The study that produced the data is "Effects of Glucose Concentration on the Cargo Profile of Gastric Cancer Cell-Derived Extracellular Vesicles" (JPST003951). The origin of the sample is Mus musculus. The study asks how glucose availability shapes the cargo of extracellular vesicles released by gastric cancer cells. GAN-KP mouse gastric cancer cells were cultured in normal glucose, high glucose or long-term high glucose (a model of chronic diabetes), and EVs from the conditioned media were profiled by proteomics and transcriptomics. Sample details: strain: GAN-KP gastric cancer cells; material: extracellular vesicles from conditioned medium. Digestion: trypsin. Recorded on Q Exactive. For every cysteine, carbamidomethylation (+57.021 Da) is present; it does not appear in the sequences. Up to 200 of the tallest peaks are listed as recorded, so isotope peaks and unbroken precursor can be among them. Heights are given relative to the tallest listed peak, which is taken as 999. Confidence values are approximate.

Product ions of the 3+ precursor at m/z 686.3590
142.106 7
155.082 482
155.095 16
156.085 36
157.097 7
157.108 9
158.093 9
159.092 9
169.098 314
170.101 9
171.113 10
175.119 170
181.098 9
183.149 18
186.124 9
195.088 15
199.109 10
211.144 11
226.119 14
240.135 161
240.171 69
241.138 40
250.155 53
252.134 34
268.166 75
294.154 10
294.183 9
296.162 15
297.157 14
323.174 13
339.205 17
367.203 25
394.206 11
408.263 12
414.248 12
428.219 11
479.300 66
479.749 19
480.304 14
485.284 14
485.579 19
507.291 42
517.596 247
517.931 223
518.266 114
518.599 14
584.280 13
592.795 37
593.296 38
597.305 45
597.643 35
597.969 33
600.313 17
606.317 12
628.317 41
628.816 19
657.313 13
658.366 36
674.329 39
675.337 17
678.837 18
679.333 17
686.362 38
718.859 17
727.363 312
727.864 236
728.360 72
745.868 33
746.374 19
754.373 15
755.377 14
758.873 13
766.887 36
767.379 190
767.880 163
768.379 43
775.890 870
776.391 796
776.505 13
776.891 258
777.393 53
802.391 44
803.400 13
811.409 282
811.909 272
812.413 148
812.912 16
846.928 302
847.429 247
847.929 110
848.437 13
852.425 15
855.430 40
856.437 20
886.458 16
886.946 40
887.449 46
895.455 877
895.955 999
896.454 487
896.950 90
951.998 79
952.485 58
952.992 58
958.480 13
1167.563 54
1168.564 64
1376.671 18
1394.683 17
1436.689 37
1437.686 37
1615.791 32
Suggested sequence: GPLPAAPPTAPERQPSWER
Probability correct: 0.99
Theoretical neutral mass: 2056.0490 Da | Intensity explained: 87% | Bond coverage: 13 of 18 | Source protein: Reticulon-4 (Rtn4, Q99P72) | Order taken from the database: G1-P2, P11-E12, P15-E18
Fragment ions:
b2 155.082
b2 13C 156.085
y1-18 157.108
y1-17 158.093
W immonium 159.092
internal PA 169.098
internal PA 13C 170.101
internal PT-28 171.113
y1 175.119
internal PT-18 181.098
internal PL-28 183.149
internal PT 199.109
internal PL 211.144
internal QP 226.119
internal PAA 240.135
a3 240.171
internal PAA 13C 241.138
b3-18 250.155
b3 268.166
internal PPT 296.162
a6 479.300
y7^2 479.749
a6 13C 480.304
b6 507.291
y9-17^2 584.280
y9^2 592.795
internal PPTAPE 593.296
y16^3 597.305
y16^3 13C 597.643
y10^2 628.317
y10^2 13C 628.816
y5 674.329
y5 13C 675.337
y11^2 678.837
y11^2 13C 679.333
precursor^3 686.362
y12^2 727.363
y12^2 13C 727.864
y12^2 13C2 728.360
y13-18^2 766.887
y13-17^2 767.379
y13-17^2 13C 767.880
y13-17^2 13C2 768.379
y13^2 775.890
y13^2 13C 776.391
y13^2 13C2 776.891
y13^2 13C3 777.393
y6 802.391
y6 13C 803.400
y14^2 811.409
y14^2 13C 811.909
y14^2 13C2 812.413
y14^2 13C3 812.912
y15^2 846.928
y15^2 13C 847.429
y15^2 13C2 847.929
y15^2 13C3 848.437
y16-17^2 886.946
y16-17^2 13C 887.449
y16^2 895.455
y16^2 13C 895.955
y16^2 13C2 896.454
y16^2 13C3 896.950
y17^2 951.998
y7 958.480
y9-17 1167.563
y9-17 13C 1168.564
y12-17 1436.689
y12-17 13C 1437.686